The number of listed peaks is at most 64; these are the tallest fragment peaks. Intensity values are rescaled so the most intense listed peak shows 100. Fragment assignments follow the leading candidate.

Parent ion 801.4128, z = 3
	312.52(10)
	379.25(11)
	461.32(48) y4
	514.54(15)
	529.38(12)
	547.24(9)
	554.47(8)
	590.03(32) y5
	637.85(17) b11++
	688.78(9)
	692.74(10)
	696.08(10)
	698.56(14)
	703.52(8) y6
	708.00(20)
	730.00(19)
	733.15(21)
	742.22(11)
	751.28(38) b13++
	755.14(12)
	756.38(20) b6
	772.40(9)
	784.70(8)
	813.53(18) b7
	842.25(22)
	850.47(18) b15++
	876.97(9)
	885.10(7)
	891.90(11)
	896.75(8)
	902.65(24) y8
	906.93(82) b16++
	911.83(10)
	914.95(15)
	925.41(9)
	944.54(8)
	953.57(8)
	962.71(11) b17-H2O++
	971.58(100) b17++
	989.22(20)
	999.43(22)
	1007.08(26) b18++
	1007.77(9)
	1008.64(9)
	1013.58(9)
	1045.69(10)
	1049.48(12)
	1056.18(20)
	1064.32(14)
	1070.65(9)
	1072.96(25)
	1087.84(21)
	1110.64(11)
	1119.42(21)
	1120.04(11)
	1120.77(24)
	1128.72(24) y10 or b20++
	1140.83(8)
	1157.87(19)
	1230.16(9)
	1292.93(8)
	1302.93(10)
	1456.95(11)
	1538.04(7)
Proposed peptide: RVQQMIGQMDSLLAQLEADQK
Confidence: secure, 98%
Modified residues: none; Formula: C100H172N30O34S2; Calculated monoisotopic mass: 2401.2094 Da; Intensity explained: 42%; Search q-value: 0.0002; From protein: Mitochondrial proton/calcium exchanger protein (LETM1, Q0VCA3); Precursor neutral mass: 2401.217 Da; Residues the ladder does not order: R1-I6, Q8-S11, A14-Q15, D19-K21

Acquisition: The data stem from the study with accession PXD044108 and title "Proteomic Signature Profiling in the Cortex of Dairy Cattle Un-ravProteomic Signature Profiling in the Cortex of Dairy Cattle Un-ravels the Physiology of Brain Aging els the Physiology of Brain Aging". Species of origin: Bos taurus. The protease used was trypsin. Spectra from LTQ Orbitrap, fragmentation method CID. The fragment scans are low resolution (about ±0.5 m/z).